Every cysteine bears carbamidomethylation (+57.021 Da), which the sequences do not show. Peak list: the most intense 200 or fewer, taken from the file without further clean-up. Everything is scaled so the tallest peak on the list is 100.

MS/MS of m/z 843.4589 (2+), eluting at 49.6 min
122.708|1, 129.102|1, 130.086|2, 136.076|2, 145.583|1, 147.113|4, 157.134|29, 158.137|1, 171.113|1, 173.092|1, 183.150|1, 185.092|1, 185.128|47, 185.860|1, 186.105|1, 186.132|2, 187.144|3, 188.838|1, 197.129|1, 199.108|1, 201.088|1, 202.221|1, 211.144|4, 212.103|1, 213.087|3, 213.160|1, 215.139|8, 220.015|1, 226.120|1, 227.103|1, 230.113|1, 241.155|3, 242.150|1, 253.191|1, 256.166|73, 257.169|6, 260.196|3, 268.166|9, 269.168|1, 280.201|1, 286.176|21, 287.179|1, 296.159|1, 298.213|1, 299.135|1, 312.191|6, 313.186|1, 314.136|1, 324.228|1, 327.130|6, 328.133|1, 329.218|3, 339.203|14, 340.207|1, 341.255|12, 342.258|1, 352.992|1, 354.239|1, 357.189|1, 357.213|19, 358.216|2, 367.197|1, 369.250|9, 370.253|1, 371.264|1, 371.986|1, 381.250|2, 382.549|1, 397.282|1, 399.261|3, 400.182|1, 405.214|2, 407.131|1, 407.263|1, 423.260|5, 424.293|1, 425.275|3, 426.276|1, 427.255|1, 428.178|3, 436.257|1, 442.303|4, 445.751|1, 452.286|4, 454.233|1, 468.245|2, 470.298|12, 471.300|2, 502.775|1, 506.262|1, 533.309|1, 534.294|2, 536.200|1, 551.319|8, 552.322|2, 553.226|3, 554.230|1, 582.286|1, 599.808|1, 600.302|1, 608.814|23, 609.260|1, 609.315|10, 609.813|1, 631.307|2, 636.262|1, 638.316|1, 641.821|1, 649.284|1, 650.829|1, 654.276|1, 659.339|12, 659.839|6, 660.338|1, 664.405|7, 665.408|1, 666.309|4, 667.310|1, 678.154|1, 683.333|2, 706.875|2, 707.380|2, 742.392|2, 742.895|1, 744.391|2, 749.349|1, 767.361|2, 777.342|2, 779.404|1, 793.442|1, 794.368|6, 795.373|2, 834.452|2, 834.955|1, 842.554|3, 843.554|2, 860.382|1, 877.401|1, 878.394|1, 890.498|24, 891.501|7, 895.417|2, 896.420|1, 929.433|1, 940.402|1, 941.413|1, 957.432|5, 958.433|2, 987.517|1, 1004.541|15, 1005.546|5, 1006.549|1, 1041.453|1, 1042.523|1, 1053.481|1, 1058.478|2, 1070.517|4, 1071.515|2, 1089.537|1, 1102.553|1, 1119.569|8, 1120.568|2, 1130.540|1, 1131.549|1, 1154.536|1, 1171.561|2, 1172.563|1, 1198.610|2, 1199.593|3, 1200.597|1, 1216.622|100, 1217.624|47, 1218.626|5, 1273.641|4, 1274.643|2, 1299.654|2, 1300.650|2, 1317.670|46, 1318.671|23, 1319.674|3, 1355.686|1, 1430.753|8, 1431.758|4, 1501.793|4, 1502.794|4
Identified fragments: 129.102 y1-H2O; 130.086 y1-NH3; 136.076 imm(Y); 147.113 y1; 157.134 a2; 158.137 a2 13C; 171.113 int. TP-CO; 185.092 int. PD-CO; 185.128 b2; 186.132 b2 13C; 187.144 int. IT-CO; 197.129 int. IT-H2O; 199.108 int. TP; 212.103 int. NP; 213.087 int. PD; 215.139 int. IT; 227.103 int. PE; 242.150 int. LQ; 256.166 b3; 257.169 b3 13C; 260.196 y2; 268.166 int. AIT-H2O; 269.168 int. AIT-H2O 13C; 286.176 int. AIT; 287.179 int. AIT 13C; 298.213 int. LAI; 312.191 int. ITP; 314.136 int. TPD; 327.130 int. PDN; 328.133 int. PDN 13C; 341.255 a4; 342.258 a4 13C; 369.250 b4; 370.253 b4 13C; 399.261 int. LAIT; 405.214 int. LQY; 423.260 y3; 428.178 int. TPDN; 442.303 a5; 445.751 y7++; 452.286 b5-H2O; 454.233 int. NPEL; 468.245 int. PELQ; 470.298 b5; 471.300 b5 13C; 502.775 y8++; 533.309 y4-H2O; 534.294 y4-NH3; 551.319 y4; 552.322 y4 13C; 553.226 int. PDNPE; 554.230 int. PDNPE 13C; 599.808 y10-H2O++; 600.302 y10-NH3++; 608.814 y10++; 609.315 y10++ 13C; 609.813 y10++ 13C2; 631.307 int. PELQY; 650.829 y11-NH3++; 659.339 y11++; 659.839 y11++ 13C; 660.338 y11++ 13C2; 664.405 y5; 665.408 y5 13C; 666.309 int. PDNPEL; 667.310 int. PDNPEL 13C; 706.875 y12-H2O++; 707.380 y12-H2O++ 13C; 742.392 y13-H2O++; 742.895 y13-H2O++ 13C; 744.391 int. PELQYL; 793.442 y6; 834.452 prec-H2O++; 834.955 prec-H2O++ 13C; 890.498 y7; 891.501 y7 13C; 987.517 y8-NH3; 1004.541 y8; 1005.546 y8 13C; 1006.549 y8 13C2; 1119.569 y9; 1120.568 y9 13C; 1198.610 y10-H2O; 1199.593 y10-NH3; 1200.597 y10-NH3 13C; 1216.622 y10; 1217.624 y10 13C; 1218.626 y10 13C2; 1299.654 y11-H2O; 1300.650 y11-NH3; 1317.670 y11; 1318.671 y11 13C; 1319.674 y11 13C2; 1430.753 y12; 1431.758 y12 13C; 1501.793 y13; 1502.794 y13 13C
Peptide: ALAITPDNPELQYLK (99%)
PTMs: none | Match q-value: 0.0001 | Organism: Synechocystis sp. | Observed mass: 1684.903 Da

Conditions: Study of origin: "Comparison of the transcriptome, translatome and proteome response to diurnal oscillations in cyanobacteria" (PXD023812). The sample derives from Synechocystis sp. PCC 6803 substr. GT-I. Sample details: strain: PCC 6803 substrain GT-I; material: cells; medium: BG-11; setting: turbidostat photobioreactor, artificial day-night light regime, 7% CO2. The proteins had been digested by trypsin. Fragmentation was carried out by HCD, with Q Exactive HF as the instrument.